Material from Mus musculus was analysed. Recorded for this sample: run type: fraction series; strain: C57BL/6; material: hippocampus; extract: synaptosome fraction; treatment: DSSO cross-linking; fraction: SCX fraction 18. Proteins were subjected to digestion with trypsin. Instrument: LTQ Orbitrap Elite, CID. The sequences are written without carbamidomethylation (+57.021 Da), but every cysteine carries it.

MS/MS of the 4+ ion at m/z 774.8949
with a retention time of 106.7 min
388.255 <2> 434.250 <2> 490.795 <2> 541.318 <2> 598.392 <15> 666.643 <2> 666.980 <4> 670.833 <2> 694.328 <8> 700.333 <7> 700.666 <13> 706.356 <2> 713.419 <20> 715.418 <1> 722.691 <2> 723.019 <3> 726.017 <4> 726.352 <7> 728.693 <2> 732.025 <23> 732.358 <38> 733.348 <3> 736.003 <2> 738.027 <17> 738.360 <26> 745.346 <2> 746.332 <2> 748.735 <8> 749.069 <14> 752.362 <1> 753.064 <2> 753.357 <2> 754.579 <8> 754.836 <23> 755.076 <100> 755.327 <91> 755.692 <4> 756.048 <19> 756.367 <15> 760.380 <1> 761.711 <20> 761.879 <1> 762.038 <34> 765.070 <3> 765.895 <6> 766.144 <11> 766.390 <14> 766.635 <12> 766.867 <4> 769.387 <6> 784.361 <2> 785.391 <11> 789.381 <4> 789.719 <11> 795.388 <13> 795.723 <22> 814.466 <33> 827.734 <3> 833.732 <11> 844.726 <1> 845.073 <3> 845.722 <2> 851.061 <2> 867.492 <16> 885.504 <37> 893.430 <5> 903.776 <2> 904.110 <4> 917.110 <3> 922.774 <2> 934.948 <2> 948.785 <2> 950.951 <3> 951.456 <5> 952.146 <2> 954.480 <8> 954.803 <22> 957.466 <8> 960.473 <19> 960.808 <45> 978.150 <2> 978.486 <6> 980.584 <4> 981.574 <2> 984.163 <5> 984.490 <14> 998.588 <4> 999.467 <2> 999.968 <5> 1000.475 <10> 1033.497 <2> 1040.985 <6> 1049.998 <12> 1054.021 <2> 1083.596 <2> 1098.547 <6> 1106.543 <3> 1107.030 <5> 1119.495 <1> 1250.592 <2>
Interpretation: GRM[Oxidation]GPPGRESVSLAGTPSDETLATDPLGLAK
Conf.: 0.90
Mods: oxidation on M3 | Intensity explained: 42% | Protein: Liprin-alpha-3 (Ppfia3, P60469) | Residues the ladder does not order: G1-L13, G15-T16, P17-D19, P26-L27
Ion assignments: y4 (388.255); y9-H2O^2 (434.250); y10-H2O^2 (490.795); y11-H2O^2 (541.318); y6 (598.392); b20^3 (666.643); b20^3+i (666.980); b13^2 (670.833); b21^3 (700.333); b21^3+i (700.666); b14^2 (706.356); y7 (713.419); b15-NH3^2 (726.352); b22^3 (738.027); b22^3+i (738.360); b23^3 (761.711); b16^2 (785.391); b24^3 (795.388); b24^3+i (795.723); y8 (814.466); b25^3 (833.732); y9-H2O (867.492); y9 (885.504); b27^3 (903.776); b27^3+i (904.110); b28^3 (922.774); b19^2 (934.948); b29^3 (960.473); b29^3+i (960.808); y10-H2O (980.584); y10-NH3 (981.574); b30^3 (984.163); b30^3+i (984.490); y10 (998.588); b20^2 (999.467); b20^2+i (999.968); b20^2+2i (1000.475); b21-H2O^2 (1040.985); b21^2 (1049.998); b22^2 (1106.543)